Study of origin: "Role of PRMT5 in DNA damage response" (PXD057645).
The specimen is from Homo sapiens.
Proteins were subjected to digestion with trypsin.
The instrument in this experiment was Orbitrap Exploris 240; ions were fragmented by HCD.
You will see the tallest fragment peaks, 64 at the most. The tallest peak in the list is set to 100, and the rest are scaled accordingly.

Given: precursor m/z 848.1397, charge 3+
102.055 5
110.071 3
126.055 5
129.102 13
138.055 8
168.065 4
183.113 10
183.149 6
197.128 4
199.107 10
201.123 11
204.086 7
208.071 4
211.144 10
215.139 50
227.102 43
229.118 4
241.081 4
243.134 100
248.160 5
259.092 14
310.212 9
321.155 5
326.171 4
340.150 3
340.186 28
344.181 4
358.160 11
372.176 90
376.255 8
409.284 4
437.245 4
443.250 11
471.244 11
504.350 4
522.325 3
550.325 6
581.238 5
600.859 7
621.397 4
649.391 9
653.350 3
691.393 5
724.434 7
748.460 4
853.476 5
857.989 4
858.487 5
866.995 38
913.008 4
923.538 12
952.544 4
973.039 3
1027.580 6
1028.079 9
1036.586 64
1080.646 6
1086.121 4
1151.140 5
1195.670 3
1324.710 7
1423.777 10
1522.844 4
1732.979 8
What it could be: {"IEEVPELPLVVEDKVEGYKKTK": "99%"}
Modifications: none | Elemental formula: C116H192N26O37 | Monoisotopic mass: 2541.3942 Da | Error: +1.2 ppm | Explained intensity: 88% | Bonds covered: 16 of 21 | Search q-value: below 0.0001 | Protein: Large ribosomal subunit protein uL4 (RPL4, P36578) | Location: 144-165 | Protein's organism: Homo sapiens | Residues the ladder does not order: I1-E2, P5-E6, P8-L9, G17-Y18, T21-K22
Assignments: {"b2": 243.13, "b3": 372.18, "y18++": 1036.59, "a2": 215.14, "int(PE)": 227.10, "y15++": 867.00, "int(PEL)": 340.19, "int(EE)": 259.09, "y1-H2O": 129.10, "y16++": 923.54, "a4": 443.25, "int(EV-CO)": 201.12, "int(EEV)": 358.16, "b4": 471.24, "int(PE-CO)": 199.11, "int(LP)": 211.14, "y12": 1423.78, "int(PLV)": 310.21, "int(PELPLV)": 649.39, "y18-NH3++": 1028.08, "y15": 1732.98, "y3": 376.26, "y11": 1324.71, "y6": 724.43, "y9": 1080.65, "y18-H2O++": 1027.58, "int(PELPL)": 550.33, "int(LP-CO)": 183.15, "y15-NH3++": 858.49, "y7": 853.48, "imm(E)": 102.06, "y2": 248.16, "int(EV)": 229.12, "int(EVP)": 326.17, "y15-H2O++": 857.99, "y8": 952.54, "y4": 504.35, "int(PLVV)": 409.28, "a3": 344.18, "y19++": 1086.12, "int(EE-H2O)": 241.08, "int(VP)": 197.13, "y13": 1522.84, "int(EEV-H2O)": 340.15, "y10": 1195.67, "int(PLVVED)": 653.35}